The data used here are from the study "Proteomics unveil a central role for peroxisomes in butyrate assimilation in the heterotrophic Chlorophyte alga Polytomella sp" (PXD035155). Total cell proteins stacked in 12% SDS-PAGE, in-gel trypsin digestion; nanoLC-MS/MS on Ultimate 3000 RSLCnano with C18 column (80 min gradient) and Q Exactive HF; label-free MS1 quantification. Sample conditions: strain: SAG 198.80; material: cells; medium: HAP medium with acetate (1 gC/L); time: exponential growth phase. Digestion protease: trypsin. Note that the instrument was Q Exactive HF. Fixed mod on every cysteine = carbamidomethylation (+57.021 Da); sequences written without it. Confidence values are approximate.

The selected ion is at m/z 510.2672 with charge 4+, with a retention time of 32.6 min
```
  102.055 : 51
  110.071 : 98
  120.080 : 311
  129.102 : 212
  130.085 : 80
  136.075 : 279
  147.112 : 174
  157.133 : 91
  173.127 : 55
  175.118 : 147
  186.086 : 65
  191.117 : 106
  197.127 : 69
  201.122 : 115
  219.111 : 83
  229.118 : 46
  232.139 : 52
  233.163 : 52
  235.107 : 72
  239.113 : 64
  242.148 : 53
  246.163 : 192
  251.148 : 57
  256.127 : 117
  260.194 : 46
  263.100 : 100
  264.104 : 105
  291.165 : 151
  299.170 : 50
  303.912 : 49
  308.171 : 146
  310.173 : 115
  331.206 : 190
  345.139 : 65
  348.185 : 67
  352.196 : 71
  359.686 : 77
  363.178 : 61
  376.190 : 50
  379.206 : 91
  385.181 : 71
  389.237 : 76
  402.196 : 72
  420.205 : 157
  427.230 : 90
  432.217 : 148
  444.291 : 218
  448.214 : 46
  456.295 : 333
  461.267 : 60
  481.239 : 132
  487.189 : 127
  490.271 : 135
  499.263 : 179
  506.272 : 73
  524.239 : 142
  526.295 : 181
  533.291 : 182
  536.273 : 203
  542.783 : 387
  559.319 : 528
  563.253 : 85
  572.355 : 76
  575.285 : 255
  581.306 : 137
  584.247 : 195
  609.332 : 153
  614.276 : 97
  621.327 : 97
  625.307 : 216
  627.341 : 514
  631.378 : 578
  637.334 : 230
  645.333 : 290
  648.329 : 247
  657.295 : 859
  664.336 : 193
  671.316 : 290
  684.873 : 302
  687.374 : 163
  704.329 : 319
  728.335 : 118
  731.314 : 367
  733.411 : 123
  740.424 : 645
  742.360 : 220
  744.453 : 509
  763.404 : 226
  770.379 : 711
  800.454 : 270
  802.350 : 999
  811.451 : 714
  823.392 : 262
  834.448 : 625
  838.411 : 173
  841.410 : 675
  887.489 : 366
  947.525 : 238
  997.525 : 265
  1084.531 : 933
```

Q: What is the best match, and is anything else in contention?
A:
1. VAHAYDLAISGEALTHLEK (prob. 99%)

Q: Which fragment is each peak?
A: 102.055 imm(E), 110.071 imm(H), 129.102 y1-H2O, 130.085 y1-NH3, 136.075 imm(Y), 147.112 y1, 308.171 b3, 345.139 internal-SGEA, 352.196 internal-LTH, 379.206 b4, 389.237 y3, 481.239 internal-THLE, 487.189 internal-HAYD, 499.263 y9++, 526.295 y4, 542.783 y10++, 609.332 y5-H2O, 627.341 y5, 657.295 b6, 740.424 y6, 770.379 b7, 841.410 b8, 997.525 y9

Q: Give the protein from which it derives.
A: Uncharacterized protein (PPAR00522_LOCUS20068, A0A7S0VH22, Polytomella parva), residues 82 to 100.

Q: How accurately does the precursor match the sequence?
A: By calculation the m/z is 510.2706, which means an error of -6.6 ppm.

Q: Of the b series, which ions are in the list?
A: b3, b4, b6, b7 and b8.